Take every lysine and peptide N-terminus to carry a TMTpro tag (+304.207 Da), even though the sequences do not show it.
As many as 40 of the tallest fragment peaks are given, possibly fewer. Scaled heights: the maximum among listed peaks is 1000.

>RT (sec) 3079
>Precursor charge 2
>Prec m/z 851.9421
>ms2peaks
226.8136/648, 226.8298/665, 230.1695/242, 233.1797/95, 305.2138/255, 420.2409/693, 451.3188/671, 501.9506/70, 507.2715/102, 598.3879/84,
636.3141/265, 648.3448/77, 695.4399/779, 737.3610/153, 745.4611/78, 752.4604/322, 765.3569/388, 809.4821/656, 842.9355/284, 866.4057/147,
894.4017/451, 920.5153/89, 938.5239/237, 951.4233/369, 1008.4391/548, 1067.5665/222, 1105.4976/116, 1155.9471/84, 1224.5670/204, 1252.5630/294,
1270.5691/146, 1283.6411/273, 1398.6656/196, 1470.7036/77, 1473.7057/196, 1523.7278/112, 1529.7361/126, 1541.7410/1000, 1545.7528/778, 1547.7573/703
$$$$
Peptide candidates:
#1 DSEEEGGPFK: confident, 99%
Monoisotopic mass: 1701.8707 Da
Error: -0.6 ppm
Matched intensity: 59%
Protein's organism: Bdellovibrio bacteriovorus
Neutral mass: 1701.870 Da
Residues whose order the peaks leave open: none
Peak identities: whole tag 305.2138 | b1 420.2409 | y1 451.3188 | b2 507.2715 | y2 598.3879 | b3 636.3141 | y3 695.4399 | a4 737.3610 | y4 752.4604 | b4 765.3569 | y5 809.4821 | prec-H2O 2+ 842.9355 | a5 866.4057 | b5 894.4017 | y6-H2O 920.5153 | y6 938.5239 | b6 951.4233 | b7 1008.4391 | y7 1067.5665 | b8 1105.4976 | a9 1224.5670 | b9 1252.5630 | y9 1283.6411

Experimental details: Species sampled: Bdellovibrio bacteriovorus HD100. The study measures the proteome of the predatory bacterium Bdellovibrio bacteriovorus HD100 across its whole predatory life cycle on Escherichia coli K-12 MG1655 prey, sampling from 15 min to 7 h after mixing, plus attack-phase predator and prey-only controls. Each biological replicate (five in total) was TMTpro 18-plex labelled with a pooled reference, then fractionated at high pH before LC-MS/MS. Sample conditions: strain: HD100 and K-12 MG1655; material: cell pellet; genotype: wild type; medium: Ca/HEPES buffer. Protein cleavage by trypsin. Note that the instrument was Orbitrap Fusion Lumos.